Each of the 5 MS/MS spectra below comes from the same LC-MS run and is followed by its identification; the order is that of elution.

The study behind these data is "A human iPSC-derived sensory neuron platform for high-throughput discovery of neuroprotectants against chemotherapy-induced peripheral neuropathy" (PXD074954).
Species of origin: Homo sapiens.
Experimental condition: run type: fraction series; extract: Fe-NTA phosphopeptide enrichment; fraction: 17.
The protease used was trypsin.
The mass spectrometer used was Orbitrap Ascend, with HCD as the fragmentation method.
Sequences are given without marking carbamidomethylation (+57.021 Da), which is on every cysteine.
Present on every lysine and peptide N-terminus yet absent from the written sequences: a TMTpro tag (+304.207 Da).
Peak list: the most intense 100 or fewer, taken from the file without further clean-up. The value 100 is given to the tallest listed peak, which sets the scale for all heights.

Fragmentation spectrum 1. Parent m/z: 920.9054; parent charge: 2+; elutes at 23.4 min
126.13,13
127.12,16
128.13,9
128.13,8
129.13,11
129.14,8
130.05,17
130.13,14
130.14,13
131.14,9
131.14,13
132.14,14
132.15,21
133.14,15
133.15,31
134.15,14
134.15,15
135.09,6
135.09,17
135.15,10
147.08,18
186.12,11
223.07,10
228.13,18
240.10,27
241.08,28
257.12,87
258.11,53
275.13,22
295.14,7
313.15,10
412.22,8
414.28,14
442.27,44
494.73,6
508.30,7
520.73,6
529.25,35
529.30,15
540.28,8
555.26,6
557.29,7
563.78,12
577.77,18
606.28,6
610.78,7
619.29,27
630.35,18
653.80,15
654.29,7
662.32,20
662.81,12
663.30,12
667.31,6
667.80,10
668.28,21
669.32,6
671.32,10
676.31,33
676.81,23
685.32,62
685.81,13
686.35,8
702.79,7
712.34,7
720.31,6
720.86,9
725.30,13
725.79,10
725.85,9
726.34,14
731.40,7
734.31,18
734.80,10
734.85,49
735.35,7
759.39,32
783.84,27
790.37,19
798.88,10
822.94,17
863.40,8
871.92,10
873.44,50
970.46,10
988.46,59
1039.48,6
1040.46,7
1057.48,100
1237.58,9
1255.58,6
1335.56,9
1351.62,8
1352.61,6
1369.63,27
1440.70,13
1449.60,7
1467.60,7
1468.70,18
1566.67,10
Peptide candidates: {"HSTENDS[Phospho]PTNVQQ": 0.99}
PTMs: phosphorylation on S7; Elemental formula: C65[13C]7H115N20[15N]2O32P; Taxon: Homo sapiens
Labelled peaks:
* 147.08 = y1
* 275.13 = y2
* 686.35 = y6
* 442.27 = b1
* 529.30 = b2
* 630.35 = b3
* 759.39 = b4
* 873.44 = b5
* 988.46 = b6
* 494.73 = b6++
* 1467.60 = b10
* 734.31 = b10++
* 1566.67 = b11
* 783.84 = b11++
* 257.12 = y2-H2O
* 258.11 = y2-NH3
* 669.32 = y6-NH3
* 970.46 = b6-H2O
* 1057.48 = b7-H3PO4
* 529.25 = b7-H3PO4++
* 577.77 = b8-H3PO4++
* 1255.58 = b9-H3PO4
* 1335.56 = b9-H2O
* 668.28 = b9-H2O++
* 1369.63 = b10-H3PO4
* 1449.60 = b10-H2O
* 685.32 = b10-H3PO4++
* 725.30 = b10-H2O++
* 1468.70 = b11-H3PO4
* 734.85 = b11-H3PO4++
* 798.88 = b12-H3PO4++
* 414.28 = a1
* 731.40 = a4
* 871.92 = precursor-H3PO4++
* 228.13 = int. VQ
* 295.14 = int. PTN-H2O
* 313.15 = int. PTN
* 412.22 = int. PTNV
* 540.28 = int. PTNVQ
* 126.13 = reporter ion
* 127.12 = reporter ion
* 128.13 = reporter ion
* 128.13 = reporter ion
* 129.13 = reporter ion
* 129.14 = reporter ion
* 130.13 = reporter ion
* 130.14 = reporter ion
* 131.14 = reporter ion
* 131.14 = reporter ion
* 132.14 = reporter ion
* 132.15 = reporter ion
* 133.14 = reporter ion
* 133.15 = reporter ion
* 134.15 = reporter ion
* 134.15 = reporter ion
* 135.15 = reporter ion
* 725.79 = b10-H2O++ isotope
* 735.35 = b11-H3PO4++ isotope

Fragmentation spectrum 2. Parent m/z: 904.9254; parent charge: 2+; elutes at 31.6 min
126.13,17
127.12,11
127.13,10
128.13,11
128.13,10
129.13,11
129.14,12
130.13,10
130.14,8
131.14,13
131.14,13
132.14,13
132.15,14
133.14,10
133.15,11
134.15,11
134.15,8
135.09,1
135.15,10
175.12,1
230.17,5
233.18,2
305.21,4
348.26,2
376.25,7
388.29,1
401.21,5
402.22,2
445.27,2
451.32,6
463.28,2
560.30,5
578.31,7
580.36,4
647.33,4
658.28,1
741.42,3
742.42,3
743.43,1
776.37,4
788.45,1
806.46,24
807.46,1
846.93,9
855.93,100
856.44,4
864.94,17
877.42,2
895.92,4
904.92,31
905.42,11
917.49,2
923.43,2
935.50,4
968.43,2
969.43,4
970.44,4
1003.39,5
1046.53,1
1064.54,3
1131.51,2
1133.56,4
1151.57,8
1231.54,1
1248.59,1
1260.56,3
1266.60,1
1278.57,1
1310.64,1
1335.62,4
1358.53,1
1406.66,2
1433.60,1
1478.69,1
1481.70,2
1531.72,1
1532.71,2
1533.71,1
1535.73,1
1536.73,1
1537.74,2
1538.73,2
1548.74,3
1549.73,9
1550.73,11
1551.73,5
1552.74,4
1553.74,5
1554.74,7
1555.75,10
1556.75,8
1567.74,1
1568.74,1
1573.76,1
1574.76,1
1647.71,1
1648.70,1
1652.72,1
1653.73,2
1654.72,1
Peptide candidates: {"ASDS[Phospho]EEPEEK": 0.90, "AS[Phospho]DSEEPEEK": 0.05}
The doubt is over which residue is modified.
PTMs: phosphorylation on S4; Elemental formula: C60[13C]14H120N13[15N]4O32P; Taxon: Homo sapiens
Labelled peaks (first sequence):
* 451.32 = y1
* 580.36 = y2
* 806.46 = y4
* 935.50 = y5
* 1064.54 = y6
* 1231.54 = y7
* 1433.60 = y9
* 376.25 = b1
* 463.28 = b2
* 578.31 = b3
* 1003.39 = b6
* 1358.53 = b9
* 788.45 = y4-H2O
* 917.49 = y5-H2O
* 1046.53 = y6-H2O
* 1133.56 = y7-H3PO4
* 1248.59 = y8-H3PO4
* 1335.62 = y9-H3PO4
* 445.27 = b2-H2O
* 560.30 = b3-H2O
* 647.33 = b4-H3PO4
* 776.37 = b5-H3PO4
* 1131.51 = b8-H3PO4
* 1260.56 = b9-H3PO4
* 348.26 = a1
* 855.93 = precursor-H3PO4++
* 895.92 = precursor-H2O++
* 904.92 = precursor++
* 305.21 = intact tag
* 126.13 = reporter ion
* 127.12 = reporter ion
* 127.13 = reporter ion
* 128.13 = reporter ion
* 128.13 = reporter ion
* 129.13 = reporter ion
* 129.14 = reporter ion
* 130.13 = reporter ion
* 130.14 = reporter ion
* 131.14 = reporter ion
* 131.14 = reporter ion
* 132.14 = reporter ion
* 132.15 = reporter ion
* 133.14 = reporter ion
* 133.15 = reporter ion
* 134.15 = reporter ion
* 134.15 = reporter ion
* 135.15 = reporter ion
* 807.46 = y4 isotope
* 856.44 = precursor-H3PO4++ isotope

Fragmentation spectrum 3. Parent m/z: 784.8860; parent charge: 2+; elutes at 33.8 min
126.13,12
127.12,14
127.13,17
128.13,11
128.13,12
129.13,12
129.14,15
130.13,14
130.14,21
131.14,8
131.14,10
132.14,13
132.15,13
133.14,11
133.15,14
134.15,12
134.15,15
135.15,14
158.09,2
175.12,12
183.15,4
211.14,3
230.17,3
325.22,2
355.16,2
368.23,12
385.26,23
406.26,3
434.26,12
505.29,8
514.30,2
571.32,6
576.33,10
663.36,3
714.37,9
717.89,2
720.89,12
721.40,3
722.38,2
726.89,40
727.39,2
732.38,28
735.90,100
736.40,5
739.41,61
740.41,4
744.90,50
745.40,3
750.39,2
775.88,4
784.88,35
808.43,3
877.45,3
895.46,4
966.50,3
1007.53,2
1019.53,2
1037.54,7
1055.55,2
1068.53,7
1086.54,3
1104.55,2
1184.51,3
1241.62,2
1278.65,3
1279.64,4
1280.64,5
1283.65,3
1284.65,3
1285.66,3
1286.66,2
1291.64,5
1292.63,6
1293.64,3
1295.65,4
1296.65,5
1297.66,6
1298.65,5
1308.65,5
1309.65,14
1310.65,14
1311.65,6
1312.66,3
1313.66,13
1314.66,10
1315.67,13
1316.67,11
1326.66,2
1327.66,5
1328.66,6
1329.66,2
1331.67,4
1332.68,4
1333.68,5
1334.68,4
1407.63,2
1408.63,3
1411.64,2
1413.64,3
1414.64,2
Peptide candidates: {"EAASS[Phospho]PAGEPLR": 0.85, "EAAS[Phospho]SPAGEPLR": 0.10}
The doubt is over which residue is modified.
PTMs: phosphorylation on S5; Elemental formula: C57[13C]7H107N16[15N]2O25P; Taxon: Homo sapiens
Labelled peaks (first sequence):
* 175.12 = y1
* 385.26 = y3
* 514.30 = y4
* 571.32 = y5
* 739.41 = y7
* 434.26 = b1
* 505.29 = b2
* 576.33 = b3
* 663.36 = b4
* 1184.51 = b9
* 158.09 = y1-NH3
* 368.23 = y3-NH3
* 722.38 = y7-NH3
* 808.43 = y8-H3PO4
* 895.46 = y9-H3PO4
* 966.50 = y10-H3PO4
* 1037.54 = y11-H3PO4
* 732.38 = b5-H3PO4
* 1086.54 = b9-H3PO4
* 406.26 = a1
* 735.90 = precursor-H3PO4++
* 775.88 = precursor-H2O++
* 784.88 = precursor++
* 183.15 = int. PL-CO
* 211.14 = int. PL
* 355.16 = int. PAGE
* 126.13 = reporter ion
* 127.12 = reporter ion
* 127.13 = reporter ion
* 128.13 = reporter ion
* 128.13 = reporter ion
* 129.13 = reporter ion
* 129.14 = reporter ion
* 130.13 = reporter ion
* 130.14 = reporter ion
* 131.14 = reporter ion
* 131.14 = reporter ion
* 132.14 = reporter ion
* 132.15 = reporter ion
* 133.14 = reporter ion
* 133.15 = reporter ion
* 134.15 = reporter ion
* 134.15 = reporter ion
* 135.15 = reporter ion
* 736.40 = precursor-H3PO4++ isotope
* 740.41 = y7 isotope

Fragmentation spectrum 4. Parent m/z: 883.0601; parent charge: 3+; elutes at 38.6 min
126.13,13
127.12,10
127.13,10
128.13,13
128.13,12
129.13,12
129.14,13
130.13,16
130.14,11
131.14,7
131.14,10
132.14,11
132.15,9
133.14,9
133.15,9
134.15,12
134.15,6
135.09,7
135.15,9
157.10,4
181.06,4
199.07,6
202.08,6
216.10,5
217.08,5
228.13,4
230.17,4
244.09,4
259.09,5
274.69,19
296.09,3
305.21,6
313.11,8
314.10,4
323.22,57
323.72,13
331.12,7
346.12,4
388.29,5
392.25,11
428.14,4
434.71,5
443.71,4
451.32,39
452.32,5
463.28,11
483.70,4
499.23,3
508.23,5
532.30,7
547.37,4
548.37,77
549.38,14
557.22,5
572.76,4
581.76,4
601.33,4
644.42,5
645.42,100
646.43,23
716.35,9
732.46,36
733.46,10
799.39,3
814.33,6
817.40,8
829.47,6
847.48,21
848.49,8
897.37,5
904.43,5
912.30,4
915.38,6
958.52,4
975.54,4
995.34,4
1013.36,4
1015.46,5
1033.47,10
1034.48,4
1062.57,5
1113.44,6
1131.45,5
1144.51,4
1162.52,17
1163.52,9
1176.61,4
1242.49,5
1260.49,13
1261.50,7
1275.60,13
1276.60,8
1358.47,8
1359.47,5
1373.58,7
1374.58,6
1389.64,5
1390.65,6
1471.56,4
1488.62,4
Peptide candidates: {"SAS[Phospho]S[Phospho]DTSEELNSQDSPPK": 0.99}
PTMs: phosphorylation on S3 and phosphorylation on S4; Elemental formula: C90[13C]14H171N23[15N]4O48P2; Taxon: Homo sapiens
Labelled peaks:
* 451.32 = y1
* 548.37 = y2
* 274.69 = y2++
* 645.42 = y3
* 323.22 = y3++
* 732.46 = y4
* 847.48 = y5
* 975.54 = y6
* 1062.57 = y7
* 1176.61 = y8
* 392.25 = b1
* 463.28 = b2
* 912.30 = b5
* 1013.36 = b6
* 1358.47 = b9
* 1471.56 = b10
* 829.47 = y5-H2O
* 958.52 = y6-NH3
* 532.30 = b3-H3PO4
* 814.33 = b5-H3PO4
* 915.38 = b6-H3PO4
* 995.34 = b6-H2O
* 1131.45 = b8-H3PO4
* 1260.49 = b9-H3PO4
* 1373.58 = b10-H3PO4
* 199.07 = int. DT-H2O
* 202.08 = int. NS
* 216.10 = int. SQ
* 217.08 = int. DT
* 228.13 = int. LN
* 244.09 = int. QD
* 259.09 = int. EE
* 313.11 = int. SQD-H2O
* 331.12 = int. SQD
* 346.12 = int. SEE
* 305.21 = intact tag
* 126.13 = reporter ion
* 127.12 = reporter ion
* 127.13 = reporter ion
* 128.13 = reporter ion
* 128.13 = reporter ion
* 129.13 = reporter ion
* 129.14 = reporter ion
* 130.13 = reporter ion
* 130.14 = reporter ion
* 131.14 = reporter ion
* 131.14 = reporter ion
* 132.14 = reporter ion
* 132.15 = reporter ion
* 133.14 = reporter ion
* 133.15 = reporter ion
* 134.15 = reporter ion
* 134.15 = reporter ion
* 135.15 = reporter ion
* 323.72 = y3++ isotope
* 452.32 = y1 isotope
* 549.38 = y2 isotope
* 646.43 = y3 isotope
* 733.46 = y4 isotope
* 848.49 = y5 isotope
* 1261.50 = b9-H3PO4 isotope
* 1359.47 = b9 isotope
* 1374.58 = b10-H3PO4 isotope

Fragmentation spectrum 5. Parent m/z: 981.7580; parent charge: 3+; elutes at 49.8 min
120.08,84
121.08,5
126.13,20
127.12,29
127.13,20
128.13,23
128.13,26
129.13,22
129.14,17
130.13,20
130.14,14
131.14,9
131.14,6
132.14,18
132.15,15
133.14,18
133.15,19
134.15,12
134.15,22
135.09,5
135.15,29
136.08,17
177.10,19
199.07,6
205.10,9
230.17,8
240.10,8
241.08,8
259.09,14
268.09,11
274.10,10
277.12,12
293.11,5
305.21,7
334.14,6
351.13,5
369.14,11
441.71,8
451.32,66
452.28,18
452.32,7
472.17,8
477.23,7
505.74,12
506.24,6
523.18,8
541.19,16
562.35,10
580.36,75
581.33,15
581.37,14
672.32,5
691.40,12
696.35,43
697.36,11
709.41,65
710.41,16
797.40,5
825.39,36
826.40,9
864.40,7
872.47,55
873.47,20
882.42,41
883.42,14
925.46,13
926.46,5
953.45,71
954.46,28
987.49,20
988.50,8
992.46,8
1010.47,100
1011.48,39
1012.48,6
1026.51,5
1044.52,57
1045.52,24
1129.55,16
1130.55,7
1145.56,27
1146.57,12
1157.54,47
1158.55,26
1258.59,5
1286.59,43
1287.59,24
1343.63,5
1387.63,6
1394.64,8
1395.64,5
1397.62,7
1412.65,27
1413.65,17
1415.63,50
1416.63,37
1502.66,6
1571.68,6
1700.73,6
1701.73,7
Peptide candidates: {"FEDEGAGFEESS[Phospho]ETGDYEEK": 0.98}
PTMs: phosphorylation on S12; Elemental formula: C111[13C]14H182N23[15N]4O52P; Taxon: Homo sapiens
Labelled peaks:
* 451.32 = y1
* 580.36 = y2
* 709.41 = y3
* 872.47 = y4
* 987.49 = y5
* 1044.52 = y6
* 1145.56 = y7
* 452.28 = b1
* 581.33 = b2
* 696.35 = b3
* 825.39 = b4
* 882.42 = b5
* 953.45 = b6
* 1010.47 = b7
* 1157.54 = b8
* 1286.59 = b9
* 1415.63 = b10
* 1502.66 = b11
* 562.35 = y2-H2O
* 691.40 = y3-H2O
* 1026.51 = y6-H2O
* 1343.63 = y9-H3PO4
* 672.32 = y9-H3PO4++
* 864.40 = b5-H2O
* 992.46 = b7-H2O
* 1397.62 = b10-H2O
* 1571.68 = b12-H3PO4
* 1700.73 = b13-H3PO4
* 797.40 = a4
* 925.46 = a6
* 1129.55 = a8
* 1258.59 = a9
* 1387.63 = a10
* 177.10 = int. GF-CO
* 205.10 = int. GF
* 241.08 = int. EE-H2O
* 259.09 = int. EE
* 274.10 = int. TGD
* 277.12 = int. FE
* 293.11 = int. YE
* 334.14 = int. GFE
* 120.08 = imm. F
* 136.08 = imm. Y
* 305.21 = intact tag
* 126.13 = reporter ion
* 127.12 = reporter ion
* 127.13 = reporter ion
* 128.13 = reporter ion
* 128.13 = reporter ion
* 129.13 = reporter ion
* 129.14 = reporter ion
* 130.13 = reporter ion
* 130.14 = reporter ion
* 131.14 = reporter ion
* 131.14 = reporter ion
* 132.14 = reporter ion
* 132.15 = reporter ion
* 133.14 = reporter ion
* 133.15 = reporter ion
* 134.15 = reporter ion
* 134.15 = reporter ion
* 135.15 = reporter ion
* 121.08 = imm. F isotope
* 452.32 = y1 isotope
* 581.37 = y2 isotope
* 697.36 = b3 isotope
* 710.41 = y3 isotope
* 826.40 = b4 isotope
* 873.47 = y4 isotope
* 883.42 = b5 isotope
* 926.46 = a6 isotope
* 954.46 = b6 isotope
* 988.50 = y5 isotope
* 1011.48 = b7 isotope
* 1012.48 = b7 2nd isotope
* 1045.52 = y6 isotope
* 1130.55 = a8 isotope
* 1146.57 = y7 isotope
* 1158.55 = b8 isotope
* 1287.59 = b9 isotope
* 1416.63 = b10 isotope
* 1701.73 = b13-H3PO4 isotope